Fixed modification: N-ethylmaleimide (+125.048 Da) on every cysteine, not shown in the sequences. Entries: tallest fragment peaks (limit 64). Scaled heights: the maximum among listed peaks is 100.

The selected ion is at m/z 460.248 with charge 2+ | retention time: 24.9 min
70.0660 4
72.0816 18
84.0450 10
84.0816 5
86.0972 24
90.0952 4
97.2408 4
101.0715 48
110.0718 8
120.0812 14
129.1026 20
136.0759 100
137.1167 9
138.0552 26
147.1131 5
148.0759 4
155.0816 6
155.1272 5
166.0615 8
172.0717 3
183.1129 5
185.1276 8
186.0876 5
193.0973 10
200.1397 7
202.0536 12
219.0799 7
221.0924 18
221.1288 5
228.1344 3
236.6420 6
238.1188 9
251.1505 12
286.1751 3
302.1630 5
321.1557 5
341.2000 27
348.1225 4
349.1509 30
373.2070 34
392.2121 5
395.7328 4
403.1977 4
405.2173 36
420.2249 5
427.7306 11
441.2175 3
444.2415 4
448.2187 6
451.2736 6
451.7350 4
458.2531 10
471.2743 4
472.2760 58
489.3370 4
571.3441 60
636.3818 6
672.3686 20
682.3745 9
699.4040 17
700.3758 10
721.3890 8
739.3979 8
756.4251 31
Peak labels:
185.1276	y1
286.1751	y2
373.2070	y3
472.2760	y4
236.6420	y4^2
571.3441	y5
699.4040	y6
756.4251	y7
221.0924	b2
349.1509	b3
448.2187	b4
682.3745	y6-NH3
341.2000	y6-H2O^2
739.3979	y7-NH3
193.0973	a2
321.1557	a3
420.2249	a4
451.7350	parent-NH3^2
186.0876	internal GQ
200.1397	internal QV-CO
228.1344	internal QV
72.0816	imm(V)
84.0450	imm(Q-NH3)
101.0715	imm(Q)
136.0759	imm(Y)
Plausible peptides:
- YGQVVSTR(+10.01) (99%)
Modified residues: a heavy SILAC label on R8
Chemical formula: C33[13C]6H64N8[15N]4O13
Calculated monoisotopic mass: 918.4798 Da
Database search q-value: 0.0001
Species: Drosophila melanogaster
Precursor neutral mass: 918.481 Da
Order not shown by the fragments: none

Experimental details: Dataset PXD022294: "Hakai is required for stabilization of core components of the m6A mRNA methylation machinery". Derived from Drosophila melanogaster. Experimental condition: strain: S2R+; material: cells; silac mix: Hakai knockdown (heavy) vs lacZ control knockdown (light), forward. Protein cleavage by trypsin. For these measurements the instrument was Q Exactive Plus and fragmentation was done by HCD.